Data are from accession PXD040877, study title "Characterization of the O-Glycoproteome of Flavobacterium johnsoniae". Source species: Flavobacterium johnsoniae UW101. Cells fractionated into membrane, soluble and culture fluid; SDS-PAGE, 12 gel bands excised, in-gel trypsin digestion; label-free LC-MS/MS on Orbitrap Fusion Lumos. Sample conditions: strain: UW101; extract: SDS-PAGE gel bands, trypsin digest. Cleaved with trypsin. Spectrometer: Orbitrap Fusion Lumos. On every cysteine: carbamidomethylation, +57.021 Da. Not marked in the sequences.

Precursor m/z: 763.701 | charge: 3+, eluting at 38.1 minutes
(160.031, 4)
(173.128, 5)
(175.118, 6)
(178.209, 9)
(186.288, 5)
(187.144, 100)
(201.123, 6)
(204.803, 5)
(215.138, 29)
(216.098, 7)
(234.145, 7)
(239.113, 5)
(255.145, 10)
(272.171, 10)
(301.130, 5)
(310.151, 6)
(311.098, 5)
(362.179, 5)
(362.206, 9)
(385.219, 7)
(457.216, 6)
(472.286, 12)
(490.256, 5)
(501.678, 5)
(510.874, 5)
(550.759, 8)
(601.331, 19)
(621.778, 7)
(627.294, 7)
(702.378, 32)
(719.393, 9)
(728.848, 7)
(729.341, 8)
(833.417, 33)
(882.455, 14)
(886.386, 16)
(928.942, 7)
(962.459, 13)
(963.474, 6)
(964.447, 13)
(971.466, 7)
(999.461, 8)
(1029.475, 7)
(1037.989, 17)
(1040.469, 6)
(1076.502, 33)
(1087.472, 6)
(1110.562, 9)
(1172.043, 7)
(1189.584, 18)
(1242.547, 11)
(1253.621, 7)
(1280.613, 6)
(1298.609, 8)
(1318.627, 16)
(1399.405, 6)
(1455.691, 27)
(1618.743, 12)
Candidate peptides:
#1 TLFATHYHELNEMTESLPR | 0.99
Calculated mass: 2288.0896 Da
Matched intensity: 68%
From protein: DNA mismatch repair protein MutS (mutS, A5FJ63)
Location: 730-748
Species: Flavobacterium johnsoniae
Neutral mass: 2288.081 Da
Annotation:
(160.031, 4) (?)
(173.128, 5) (internal SL-CO)
(175.118, 6) (y1)
(178.209, 9) (?)
(186.288, 5) (?)
(187.144, 100) (a2)
(201.123, 6) (internal SL)
(204.803, 5) (?)
(215.138, 29) (b2)
(216.098, 7) (?)
(234.145, 7) (?)
(239.113, 5) (internal TH)
(255.145, 10) (y2-NH3)
(272.171, 10) (y2)
(301.130, 5) (internal HY)
(310.151, 6) (internal ATH)
(311.098, 5) (?)
(362.179, 5) (?)
(362.206, 9) (b3)
(385.219, 7) (?)
(457.216, 6) (internal FATH)
(472.286, 12) (y4)
(490.256, 5) (?)
(501.678, 5) (?)
(510.874, 5) (?)
(550.759, 8) (b9(2+))
(601.331, 19) (y5)
(621.778, 7) (?)
(627.294, 7) (?)
(702.378, 32) (y6)
(719.393, 9) (?)
(728.848, 7) (b12(2+))
(729.341, 8) (?)
(833.417, 33) (y7)
(882.455, 14) (?)
(886.386, 16) (?)
(928.942, 7) (?)
(962.459, 13) (y8)
(963.474, 6) (?)
(964.447, 13) (y16(2+))
(971.466, 7) (b8)
(999.461, 8) (?)
(1029.475, 7) (y17-NH3(2+))
(1037.989, 17) (y17(2+))
(1040.469, 6) (?)
(1076.502, 33) (y9)
(1087.472, 6) (?)
(1110.562, 9) (?)
(1172.043, 7) (?)
(1189.584, 18) (y10)
(1242.547, 11) (?)
(1253.621, 7) (?)
(1280.613, 6) (?)
(1298.609, 8) (?)
(1318.627, 16) (y11)
(1399.405, 6) (?)
(1455.691, 27) (y12)
(1618.743, 12) (y13)